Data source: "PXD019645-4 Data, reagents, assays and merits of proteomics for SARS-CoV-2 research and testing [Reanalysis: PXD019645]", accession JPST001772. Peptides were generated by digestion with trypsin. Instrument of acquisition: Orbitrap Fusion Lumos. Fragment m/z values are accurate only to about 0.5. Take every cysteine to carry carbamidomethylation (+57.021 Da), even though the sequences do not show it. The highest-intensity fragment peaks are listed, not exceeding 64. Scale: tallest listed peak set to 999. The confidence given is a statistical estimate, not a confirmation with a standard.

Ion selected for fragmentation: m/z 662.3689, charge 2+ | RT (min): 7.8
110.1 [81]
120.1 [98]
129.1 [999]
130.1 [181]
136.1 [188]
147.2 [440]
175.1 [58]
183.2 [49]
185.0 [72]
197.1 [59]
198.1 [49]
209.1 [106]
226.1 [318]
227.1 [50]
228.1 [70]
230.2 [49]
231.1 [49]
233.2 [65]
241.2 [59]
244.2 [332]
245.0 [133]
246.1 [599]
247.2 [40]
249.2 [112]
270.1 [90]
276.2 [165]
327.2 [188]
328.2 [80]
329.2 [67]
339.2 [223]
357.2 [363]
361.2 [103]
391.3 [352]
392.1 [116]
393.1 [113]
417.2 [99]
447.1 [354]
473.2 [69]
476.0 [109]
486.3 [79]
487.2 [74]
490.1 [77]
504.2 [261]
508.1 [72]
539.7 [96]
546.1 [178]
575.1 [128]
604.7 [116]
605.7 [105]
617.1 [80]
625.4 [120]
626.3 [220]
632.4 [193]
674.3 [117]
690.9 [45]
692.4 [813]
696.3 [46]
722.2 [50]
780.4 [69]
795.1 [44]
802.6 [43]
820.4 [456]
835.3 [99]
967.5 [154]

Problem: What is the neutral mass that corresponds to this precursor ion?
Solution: 1322.723 Da, obtained as 2 × (m/z − 1.00728).

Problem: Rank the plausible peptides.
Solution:
#1 DKLFKPSFDVK (99%)

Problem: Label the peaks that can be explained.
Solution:
- 147.2: y1+
- 246.1: y2+
- 361.2: y3+
- 508.1: y4+
- 692.4: y6+
- 820.4: y7+
- 967.5: y8+
- 244.2: b2+
- 357.2: b3+
- 504.2: b4+
- 632.4: b5+
- 129.1: y1-H2O+
- 228.1: y2-H2O+
- 674.3: y6-H2O+
- 802.6: y7-H2O+
- 226.1: b2-H2O+
- 339.2: b3-H2O+
- 486.3: b4-H2O+
- 120.1: Imm-F

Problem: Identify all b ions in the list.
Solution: b2, b3, b4 and b5.

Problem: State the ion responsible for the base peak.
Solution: The peak at m/z 129.1 is assigned to y1-H2O+, which represents the last residue (K), charge 1+ after loss of water.